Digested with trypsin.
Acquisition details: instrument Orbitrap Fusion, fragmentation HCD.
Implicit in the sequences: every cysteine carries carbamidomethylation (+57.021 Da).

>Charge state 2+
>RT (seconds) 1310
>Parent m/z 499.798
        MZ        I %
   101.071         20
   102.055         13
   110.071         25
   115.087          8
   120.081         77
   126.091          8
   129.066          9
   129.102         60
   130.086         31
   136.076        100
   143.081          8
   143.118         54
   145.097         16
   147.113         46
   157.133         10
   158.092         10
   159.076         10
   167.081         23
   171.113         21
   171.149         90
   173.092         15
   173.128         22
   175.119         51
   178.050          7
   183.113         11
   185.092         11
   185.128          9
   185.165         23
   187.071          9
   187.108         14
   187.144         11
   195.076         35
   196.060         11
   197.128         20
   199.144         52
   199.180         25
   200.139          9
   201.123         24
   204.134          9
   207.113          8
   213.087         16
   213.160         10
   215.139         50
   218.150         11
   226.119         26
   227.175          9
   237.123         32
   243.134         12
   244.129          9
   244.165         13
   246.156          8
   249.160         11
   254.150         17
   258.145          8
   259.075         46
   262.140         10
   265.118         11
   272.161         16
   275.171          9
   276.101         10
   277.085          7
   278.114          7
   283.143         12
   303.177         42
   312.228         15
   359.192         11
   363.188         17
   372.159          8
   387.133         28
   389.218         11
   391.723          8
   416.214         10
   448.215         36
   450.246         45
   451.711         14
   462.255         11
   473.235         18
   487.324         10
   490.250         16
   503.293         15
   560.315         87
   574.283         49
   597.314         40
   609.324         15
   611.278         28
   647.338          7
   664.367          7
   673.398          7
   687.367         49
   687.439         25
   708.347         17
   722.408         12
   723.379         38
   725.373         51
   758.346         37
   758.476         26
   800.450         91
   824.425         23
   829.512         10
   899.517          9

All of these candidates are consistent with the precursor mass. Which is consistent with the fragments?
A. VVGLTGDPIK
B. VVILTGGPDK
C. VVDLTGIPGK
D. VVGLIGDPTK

It's B: VVILTGGPDK. How many b and y ions does each candidate match? 4 for A, 12 for B, 5 for C and 4 for D.

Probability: 0.99
Fragment matches:
mz,ion
129.102,y1-18
130.086,y1-17
147.113,y1
171.149,a2
199.144,b2
237.123,y5(2+)
244.129,y2-18
254.150,LTG-18 internal
262.140,y2
272.161,LTG internal
312.228,b3
359.192,y3
391.723,y8-18(2+)
416.214,y4
473.235,y5
574.283,y6
687.367,y7
800.450,y8
899.517,y9